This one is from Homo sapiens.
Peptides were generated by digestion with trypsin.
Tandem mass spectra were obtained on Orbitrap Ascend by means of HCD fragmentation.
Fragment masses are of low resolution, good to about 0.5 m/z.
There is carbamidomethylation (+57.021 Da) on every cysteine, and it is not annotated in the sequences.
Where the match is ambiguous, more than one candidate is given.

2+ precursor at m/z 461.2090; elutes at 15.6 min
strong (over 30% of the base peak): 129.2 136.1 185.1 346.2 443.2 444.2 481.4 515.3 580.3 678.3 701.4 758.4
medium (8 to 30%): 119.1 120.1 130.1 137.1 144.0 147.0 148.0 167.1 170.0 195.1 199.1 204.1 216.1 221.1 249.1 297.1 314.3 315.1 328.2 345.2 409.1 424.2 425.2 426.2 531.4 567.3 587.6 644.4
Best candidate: YGGEAQMR[+10.0083]
Confidence in the match: 0.99
Elemental formula: C31[13C]6H58N8[15N]4O13S
Calculated monoisotopic mass: 920.4050 Da
Mass error: -1.7 ppm
Backbone bonds with an ion: 5 of 7
From protein: Nuclear pore complex protein Nup155 (NUP155, O75694)
Position in protein: 576-583
Observed mass: 920.403 Da
Residues whose order the peaks leave open: A5-M7
Labelled peaks: 167.1 [y1-H2O]; 185.1 [y1]; 221.1 [b2]; 515.3 [y4]; 644.4 [y5]; 701.4 [y6]; 758.4 [y7]